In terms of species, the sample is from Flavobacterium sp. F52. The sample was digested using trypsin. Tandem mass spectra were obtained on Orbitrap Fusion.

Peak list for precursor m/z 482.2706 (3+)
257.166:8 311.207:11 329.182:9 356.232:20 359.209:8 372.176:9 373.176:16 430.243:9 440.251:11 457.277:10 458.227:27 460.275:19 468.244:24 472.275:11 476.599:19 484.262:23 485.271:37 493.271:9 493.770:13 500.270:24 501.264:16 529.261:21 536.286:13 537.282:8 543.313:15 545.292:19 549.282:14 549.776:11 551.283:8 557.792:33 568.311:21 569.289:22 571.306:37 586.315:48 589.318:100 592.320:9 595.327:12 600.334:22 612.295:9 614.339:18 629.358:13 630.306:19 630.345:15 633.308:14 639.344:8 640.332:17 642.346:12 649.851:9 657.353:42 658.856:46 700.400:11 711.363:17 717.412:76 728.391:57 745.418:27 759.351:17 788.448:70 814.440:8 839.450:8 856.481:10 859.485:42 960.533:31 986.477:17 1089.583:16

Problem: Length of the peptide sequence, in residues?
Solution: The peptide has 14 residues.

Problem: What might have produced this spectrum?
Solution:
1) KGAVETAAKEEIAK: 0.99

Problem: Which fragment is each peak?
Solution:
- 329.18: b_7^2+
- 356.23: b_4
- 359.21: y_6^2+
- 372.18: internal EEI
- 430.24: y_8^2+
- 457.28: a_5
- 458.23: internal AKEE
- 460.28: y_4
- 468.24: b_5-NH3
- 476.60: p-NH3^3+
- 484.26: b_10-H2O^2+
- 485.27: b_5
- 493.27: b_10^2+
- 500.27: internal KEEI
- 536.29: y_10-H2O^2+
- 545.29: y_10^2+
- 549.28: b_11-NH3^2+
- 557.79: b_11^2+
- 568.31: b_6-H2O
- 569.29: b_6-NH3
- 571.31: y_5-H2O
- 586.32: b_6
- 589.32: y_5
- 614.34: b_12^2+
- 629.36: a_7
- 630.35: y_12^2+
- 639.34: b_7-H2O
- 640.33: b_7-NH3
- 649.85: b_13^2+
- 657.35: b_7
- 658.86: y_13^2+
- 700.40: a_8
- 711.36: b_8-NH3
- 717.41: y_6
- 728.39: b_8
- 788.45: y_7
- 839.45: b_9-NH3
- 856.48: b_9
- 859.49: y_8
- 960.53: y_9
- 1089.58: y_10